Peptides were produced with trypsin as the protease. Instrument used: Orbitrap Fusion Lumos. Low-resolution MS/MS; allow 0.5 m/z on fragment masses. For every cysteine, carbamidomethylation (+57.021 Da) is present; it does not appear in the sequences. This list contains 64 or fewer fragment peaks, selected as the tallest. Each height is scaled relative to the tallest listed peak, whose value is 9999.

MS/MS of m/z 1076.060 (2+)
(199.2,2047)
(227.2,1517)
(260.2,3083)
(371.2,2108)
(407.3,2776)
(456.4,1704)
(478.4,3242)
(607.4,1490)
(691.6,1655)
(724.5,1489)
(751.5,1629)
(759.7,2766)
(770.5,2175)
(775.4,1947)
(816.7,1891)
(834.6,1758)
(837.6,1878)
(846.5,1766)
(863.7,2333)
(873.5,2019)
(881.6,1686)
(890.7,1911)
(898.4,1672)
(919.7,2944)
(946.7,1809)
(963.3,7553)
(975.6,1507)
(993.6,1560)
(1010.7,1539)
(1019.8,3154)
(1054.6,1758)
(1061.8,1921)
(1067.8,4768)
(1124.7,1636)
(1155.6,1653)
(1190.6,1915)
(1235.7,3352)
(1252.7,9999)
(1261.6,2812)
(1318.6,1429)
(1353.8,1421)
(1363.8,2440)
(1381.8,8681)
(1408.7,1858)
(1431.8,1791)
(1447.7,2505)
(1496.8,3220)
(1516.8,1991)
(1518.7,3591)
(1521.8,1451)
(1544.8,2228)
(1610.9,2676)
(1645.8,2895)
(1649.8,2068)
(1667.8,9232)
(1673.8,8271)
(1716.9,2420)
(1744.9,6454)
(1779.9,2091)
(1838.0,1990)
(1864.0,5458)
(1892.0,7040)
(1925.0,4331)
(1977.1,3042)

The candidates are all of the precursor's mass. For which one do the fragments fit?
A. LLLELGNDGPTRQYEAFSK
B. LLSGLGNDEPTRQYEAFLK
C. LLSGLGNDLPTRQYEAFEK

Option B. Matches (b and y ions) = 4 for A, 29 for B and 15 for C.

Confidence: very strong
Fragment ions: y(2) (260.2), y(3) (407.3), y(4) (478.4), y(5) (607.4), y(7) (898.4), y(8) (1054.6), y(9) (1155.6), y(10) (1252.7), y(11) (1381.8), y(12) (1496.8), y(13) (1610.9), y(14) (1667.8), y(14)^2 (834.6), y(16) (1838.0), y(16)^2 (919.7), y(17) (1925.0), y(17)^2 (963.3), y(18)^2 (1019.8), b(2) (227.2), b(4) (371.2), b(14) (1544.8), b(15) (1673.8), b(15)^2 (837.6), b(16) (1744.9), b(17) (1892.0), b(17)^2 (946.7), y(14)-18 (1649.8), y(18)-18^2 (1010.7), a(2) (199.2), a(5) (456.4), a(13) (1353.8), a(14) (1516.8), a(15) (1645.8), a(16) (1716.9), y(11)^2 or b(13)^2 (691.6), y(6) or b(8) (770.5), b(12)-18 or y(10)-17 (1235.7), b(13)-18 or y(11)-18 (1363.8)